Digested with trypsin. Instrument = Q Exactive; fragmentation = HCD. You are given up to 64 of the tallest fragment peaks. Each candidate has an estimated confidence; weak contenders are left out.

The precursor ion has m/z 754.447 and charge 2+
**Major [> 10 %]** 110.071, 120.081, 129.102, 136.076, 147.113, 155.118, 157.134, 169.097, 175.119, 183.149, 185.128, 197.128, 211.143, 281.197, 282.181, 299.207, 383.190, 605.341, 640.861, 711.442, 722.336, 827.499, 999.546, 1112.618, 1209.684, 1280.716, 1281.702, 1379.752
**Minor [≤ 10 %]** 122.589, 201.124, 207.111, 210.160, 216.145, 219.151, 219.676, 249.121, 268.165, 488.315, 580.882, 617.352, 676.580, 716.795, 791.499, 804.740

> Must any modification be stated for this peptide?
No, there is none to report.

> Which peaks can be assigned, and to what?
| m/z | ion |
|---|---|
| 1209.684 | y11 |
| 827.499 | y7 |
| 999.546 | y9 |
| 299.207 | b3 |
| 1280.716 | y12 |
| 175.119 | y1 |
| 281.197 | b3-H2O |
| 1112.618 | y10 |
| 383.190 | internal PLGD |
| 640.861 | y12²⁺ |
| 282.181 | b3-NH3 |
| 605.341 | y11²⁺ |
| 169.097 | internal AP |
| 211.143 | b2-NH3 |
| 488.315 | y4 |
| 201.124 | internal TV |
| 617.352 | y5 |
| 210.160 | b2-H2O |
| 268.165 | internal VAP |

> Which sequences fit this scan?
1. KVAPLGDPIEITVR [99%]

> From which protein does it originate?
FeoA domain protein (HMP0721_1235, E6MGV2, Pseudoramibacter alactolyticus), residues 43 to 56.

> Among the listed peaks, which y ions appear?
y1, y4, y5, y7, y9, y10, y11 and y12.

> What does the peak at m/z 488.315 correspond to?
m/z 488.315 = y4; the last 4 residues (ITVR), charge 1+.

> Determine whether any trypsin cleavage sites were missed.
missed=1; after K1.